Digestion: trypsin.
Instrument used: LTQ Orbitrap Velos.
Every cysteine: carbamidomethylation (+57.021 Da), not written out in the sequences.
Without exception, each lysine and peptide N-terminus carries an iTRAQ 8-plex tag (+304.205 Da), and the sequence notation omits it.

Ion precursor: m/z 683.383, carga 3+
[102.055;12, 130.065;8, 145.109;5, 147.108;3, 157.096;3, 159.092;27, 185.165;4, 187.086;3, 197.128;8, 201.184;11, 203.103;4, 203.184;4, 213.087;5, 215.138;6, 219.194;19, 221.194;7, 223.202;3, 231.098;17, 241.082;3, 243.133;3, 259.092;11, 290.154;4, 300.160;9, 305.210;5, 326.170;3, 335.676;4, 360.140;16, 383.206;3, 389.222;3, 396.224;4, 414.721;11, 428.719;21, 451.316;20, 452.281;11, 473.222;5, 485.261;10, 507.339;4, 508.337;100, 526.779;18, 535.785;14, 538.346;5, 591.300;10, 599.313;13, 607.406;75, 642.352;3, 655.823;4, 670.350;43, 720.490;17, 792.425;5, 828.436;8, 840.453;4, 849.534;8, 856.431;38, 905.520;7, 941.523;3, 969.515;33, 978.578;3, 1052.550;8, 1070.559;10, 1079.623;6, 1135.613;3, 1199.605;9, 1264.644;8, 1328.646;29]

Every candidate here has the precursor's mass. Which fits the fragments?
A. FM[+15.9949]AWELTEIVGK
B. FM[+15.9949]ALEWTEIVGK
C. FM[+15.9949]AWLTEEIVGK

Option C.

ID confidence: 99%
Labelled peaks: 102.055 is E immonium, 157.096 is internal VG, 159.092 is W immonium, 197.128 is internal LT-18, 203.103 is internal TE-28, 213.087 is internal TE-18, 215.138 is internal LT, 231.098 is internal TE, 241.082 is internal EE-18, 243.133 is internal EI, 259.092 is internal EE, 305.210 is intact tag, 360.140 is internal TEE, 451.316 is y1, 452.281 is b1, 473.222 is internal LTEE, 508.337 is y2, 599.313 is b2, 607.406 is y3, 642.352 is a3, 670.350 is b3, 720.490 is y4, 828.436 is a4, 849.534 is y5, 856.431 is b4, 905.520 is b5-64, 941.523 is a5, 969.515 is b5, 978.578 is y6, 1052.550 is b6-18, 1070.559 is b6, 1079.623 is y7, 1135.613 is b7-64, 1199.605 is b7, 1264.644 is b8-64, 1328.646 is b8